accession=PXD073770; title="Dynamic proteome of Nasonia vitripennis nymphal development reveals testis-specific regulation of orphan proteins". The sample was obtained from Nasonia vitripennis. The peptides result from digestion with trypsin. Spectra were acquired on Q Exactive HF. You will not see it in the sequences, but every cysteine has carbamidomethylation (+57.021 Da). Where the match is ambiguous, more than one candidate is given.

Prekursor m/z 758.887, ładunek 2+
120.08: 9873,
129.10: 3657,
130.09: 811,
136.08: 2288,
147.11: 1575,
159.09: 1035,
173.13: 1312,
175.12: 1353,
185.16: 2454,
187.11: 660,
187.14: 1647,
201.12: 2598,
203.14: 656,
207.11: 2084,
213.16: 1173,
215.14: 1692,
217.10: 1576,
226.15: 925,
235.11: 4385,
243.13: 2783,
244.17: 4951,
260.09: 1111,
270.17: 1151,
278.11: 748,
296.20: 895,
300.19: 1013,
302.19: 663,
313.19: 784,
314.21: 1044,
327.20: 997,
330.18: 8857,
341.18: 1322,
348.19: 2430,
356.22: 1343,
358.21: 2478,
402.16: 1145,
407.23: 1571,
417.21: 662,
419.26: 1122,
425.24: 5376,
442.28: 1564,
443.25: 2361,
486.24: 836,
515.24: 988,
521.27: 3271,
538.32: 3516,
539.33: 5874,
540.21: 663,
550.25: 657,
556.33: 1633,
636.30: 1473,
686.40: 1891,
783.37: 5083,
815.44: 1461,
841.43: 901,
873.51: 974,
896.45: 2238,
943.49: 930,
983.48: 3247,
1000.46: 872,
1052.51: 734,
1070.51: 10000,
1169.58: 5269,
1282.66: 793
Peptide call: FSIVSSIFDYNPK [very strong]
Modifications: none; Chemical formula: C72H105N15O21; Theoretical neutral mass: 1515.7609 Da; Share of listed intensity explained: 64%; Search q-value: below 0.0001; Protein: Eukaryotic translation initiation factor 3 subunit C (A0A7M7QF20); Position in protein: 353-365; Taxon: Nasonia vitripennis; Observed mass: 1515.759 Da; Stretches of unproven order: F1-S2
Peak labels:
  147.11 y1
  244.17 y2
  358.21 y3
  521.27 y4
  636.30 y5
  783.37 y6
  896.45 y7
  983.48 y8
  1070.51 y9
  1169.58 y10
  1282.66 y11
  235.11 b2
  348.19 b3
  129.10 y1-H2O
  130.09 y1-NH3
  226.15 y2-H2O
  341.18 y3-NH3
  1052.51 y9-H2O
  217.10 b2-H2O
  330.18 b3-H2O
  207.11 a2
  173.13 int SI-CO
  185.16 int IV-CO
  187.11 int VS
  201.12 int SI
  213.16 int IV
  278.11 int YN
  300.19 int SIV
  540.21 int FDYN
  120.08 imm. F
  136.08 imm. Y